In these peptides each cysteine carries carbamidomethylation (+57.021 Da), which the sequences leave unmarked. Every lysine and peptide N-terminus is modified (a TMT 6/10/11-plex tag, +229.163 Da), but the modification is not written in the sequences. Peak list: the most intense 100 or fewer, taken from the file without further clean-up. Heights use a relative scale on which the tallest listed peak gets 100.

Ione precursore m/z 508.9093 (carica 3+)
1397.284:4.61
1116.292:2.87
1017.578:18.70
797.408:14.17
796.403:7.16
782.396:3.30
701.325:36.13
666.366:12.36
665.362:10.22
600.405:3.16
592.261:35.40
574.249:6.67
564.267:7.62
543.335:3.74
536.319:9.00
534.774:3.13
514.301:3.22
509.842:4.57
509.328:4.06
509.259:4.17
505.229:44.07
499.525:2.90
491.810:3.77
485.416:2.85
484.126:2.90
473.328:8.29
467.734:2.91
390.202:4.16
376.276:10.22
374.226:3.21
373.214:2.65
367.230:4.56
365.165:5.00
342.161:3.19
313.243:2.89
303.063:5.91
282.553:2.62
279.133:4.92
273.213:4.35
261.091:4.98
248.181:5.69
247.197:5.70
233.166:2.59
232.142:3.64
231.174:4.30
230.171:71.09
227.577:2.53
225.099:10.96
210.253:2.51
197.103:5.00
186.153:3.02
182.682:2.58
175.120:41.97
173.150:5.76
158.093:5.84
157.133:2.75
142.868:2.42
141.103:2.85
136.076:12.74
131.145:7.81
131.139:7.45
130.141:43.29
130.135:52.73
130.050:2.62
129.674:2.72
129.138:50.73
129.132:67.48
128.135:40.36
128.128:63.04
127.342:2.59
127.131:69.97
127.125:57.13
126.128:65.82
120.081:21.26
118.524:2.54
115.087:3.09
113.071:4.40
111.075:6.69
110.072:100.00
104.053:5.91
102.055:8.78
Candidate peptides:
  CDSHMETFLR | secure
PTMs: only the fixed ones; Molecular formula: C61[13C]4H102N17[15N]O20S2; Explained intensity: 78%; Bond coverage: 7 of 9; Organism: Homo sapiens; Neutral mass: 1523.706 Da; Order not shown by the fragments: T7-L9
Ions assigned: immonium E 102.055, immonium M 104.053, immonium H 110.072, immonium H iso1 111.075, immonium F 120.081, reporter 126.128, reporter 127.125, reporter 127.131, reporter 128.128, reporter 128.135, reporter 129.132, reporter 129.138, reporter 130.135, reporter 130.141, reporter 131.139, reporter 131.145, y1-NH3 158.093, y1 175.120, int(SH-CO) 197.103, int(SH) 225.099, tag ion 230.171, tag ion iso1 231.174, int(ME) 261.091, b4 2+ 365.165, b1 390.202, b2 505.229, y4 536.319, a3 564.267, b3-H2O 574.249, b3 592.261, y5 665.362, y6 796.403

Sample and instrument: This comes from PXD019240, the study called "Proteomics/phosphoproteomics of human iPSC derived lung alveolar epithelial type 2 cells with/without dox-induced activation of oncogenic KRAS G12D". Taxonomy: Homo sapiens. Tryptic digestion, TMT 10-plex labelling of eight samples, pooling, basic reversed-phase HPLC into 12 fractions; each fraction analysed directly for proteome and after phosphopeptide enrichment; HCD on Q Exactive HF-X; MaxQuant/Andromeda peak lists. Sample conditions: strain: iPSC line with NKX2-1 GFP and SFTPC tdTomato reporters; material: iPSC-derived alveolar epithelial type 2 cells; genotype: doxycycline-inducible KRAS G12D in AAVS1; extract: whole proteome; tmt mix: doxycycline vs vehicle. The protease used was trypsin. Data were collected on Q Exactive HF-X. Peaks come from MaxQuant's processed lists, in which most multiply charged fragments are given as 1+.